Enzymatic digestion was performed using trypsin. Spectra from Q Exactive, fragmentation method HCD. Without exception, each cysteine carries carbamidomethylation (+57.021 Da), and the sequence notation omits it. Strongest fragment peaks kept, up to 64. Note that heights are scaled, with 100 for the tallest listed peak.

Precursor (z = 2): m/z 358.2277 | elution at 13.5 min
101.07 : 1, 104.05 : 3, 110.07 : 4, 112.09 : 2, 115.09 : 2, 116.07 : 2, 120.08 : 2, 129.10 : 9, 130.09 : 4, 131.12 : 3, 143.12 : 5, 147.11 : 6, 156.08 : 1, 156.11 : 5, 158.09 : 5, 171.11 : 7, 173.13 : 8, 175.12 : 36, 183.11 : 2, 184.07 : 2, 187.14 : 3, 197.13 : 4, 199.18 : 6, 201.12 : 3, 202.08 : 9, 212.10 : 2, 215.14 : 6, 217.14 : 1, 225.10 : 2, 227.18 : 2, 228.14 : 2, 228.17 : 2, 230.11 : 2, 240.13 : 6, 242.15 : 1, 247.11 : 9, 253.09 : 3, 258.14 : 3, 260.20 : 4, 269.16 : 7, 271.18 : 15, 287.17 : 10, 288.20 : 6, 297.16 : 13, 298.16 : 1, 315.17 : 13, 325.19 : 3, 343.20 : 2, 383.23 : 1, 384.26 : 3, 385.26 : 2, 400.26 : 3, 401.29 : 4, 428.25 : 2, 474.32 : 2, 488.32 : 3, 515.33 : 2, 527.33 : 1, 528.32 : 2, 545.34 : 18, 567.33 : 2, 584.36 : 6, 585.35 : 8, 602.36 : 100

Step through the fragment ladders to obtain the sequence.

Converting the precursor at m/z 358.2277 (2+) to neutral mass gives 714.441 Da.

Stepping through the y ions from the C-terminus, beginning from water plus a proton (19.018):
y1 175.12: +156.10 = R
y2 288.20: +113.08 = L/I
y3 401.29: +113.09 = L/I
y4 488.32: +87.03 = S
y5 545.34: +57.02 = G
y6 602.36: +57.02 = G
The last y ion falls 113.09 short of MH+, which corresponds to L/I

With a proton (1.007) as the starting point, the b ladder from the N-terminus reads:
b2 171.11: +170.10 = possibly A + V, or G + L/I
b3 228.14: +57.03 = G
b4 315.17: +87.03 = S
b5 428.25: +113.08 = L/I
From the final b ion to the whole peptide (MH+ minus water): 269.19 = possibly L/I + R

The spectrum matches IGGSLIR, whose calculated mass is 714.439 Da. The ladders do not distinguish L from I.

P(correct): 0.98
Ions assigned: Imm-R-NH3 at 112.09, a2 at 143.12, y1-NH3 at 158.09, b2 at 171.11, internal SL-CO at 173.13, y1 at 175.12, internal SL-H2O at 183.11, internal GGS-H2O at 184.07, internal LI-CO at 199.18, internal SL at 201.12, internal GGS at 202.08, internal LI at 227.18, b3 at 228.14, internal GSL-H2O at 240.13, internal GSL at 258.14, y2-NH3 at 271.18, a4 at 287.17, y2 at 288.20, b4-H2O at 297.16, b4 at 315.17, y3-NH3 at 384.26, a5 at 400.26, y3 at 401.29, b5 at 428.25, y4 at 488.32, y5-H2O at 527.33, y5-NH3 at 528.32, y5 at 545.34, y6-H2O at 584.36, y6 at 602.36